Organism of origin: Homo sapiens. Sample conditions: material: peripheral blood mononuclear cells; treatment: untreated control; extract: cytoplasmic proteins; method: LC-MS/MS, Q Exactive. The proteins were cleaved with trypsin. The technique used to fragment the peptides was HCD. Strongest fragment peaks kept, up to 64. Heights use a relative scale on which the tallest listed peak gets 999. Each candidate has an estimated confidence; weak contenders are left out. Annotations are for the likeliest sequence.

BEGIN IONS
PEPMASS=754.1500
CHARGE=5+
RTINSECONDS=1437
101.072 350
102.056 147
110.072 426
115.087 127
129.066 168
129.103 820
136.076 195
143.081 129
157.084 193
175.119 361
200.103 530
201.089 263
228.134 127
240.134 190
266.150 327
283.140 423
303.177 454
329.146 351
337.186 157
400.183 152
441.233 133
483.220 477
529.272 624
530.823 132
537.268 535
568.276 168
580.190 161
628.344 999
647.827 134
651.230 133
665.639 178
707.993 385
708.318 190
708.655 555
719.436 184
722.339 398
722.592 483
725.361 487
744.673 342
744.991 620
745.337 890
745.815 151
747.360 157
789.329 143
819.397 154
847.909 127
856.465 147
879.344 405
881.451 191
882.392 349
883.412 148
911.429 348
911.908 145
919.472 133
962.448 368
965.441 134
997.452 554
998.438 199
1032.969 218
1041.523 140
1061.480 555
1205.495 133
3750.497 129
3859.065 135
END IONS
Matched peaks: 101.072 Imm-Q | 102.056 Imm-E | 110.072 Imm-H | 175.119 y1 | 200.103 b2 | 240.134 int(PAA) | 266.150 int(PPA) | 283.140 int(PGQ) | 303.177 y2 | 329.146 b3 | 337.186 int(PPAA) | 400.183 b4 | 441.233 y7++ | 483.220 int(PGQAE) | 529.272 y4 | 537.268 int(PPAAAE) | 707.993 y19+++ | 725.361 y12++ | 881.451 y7 | 882.392 b9 | 911.429 y15++ | 962.448 y27+++ | 997.452 y17++ | 1032.969 y18++ | 1061.480 y19++
Candidate: AQEAPGQAEPPAAAEVQGAGN(deam)ENEPREADKSHPEQR
P(correct): 0.70
Other candidates: AQEAPGQAEPPAAAEVQGAGNEN(deam)EPREADKSHPEQR (0.15)
Taxon: Homo sapiens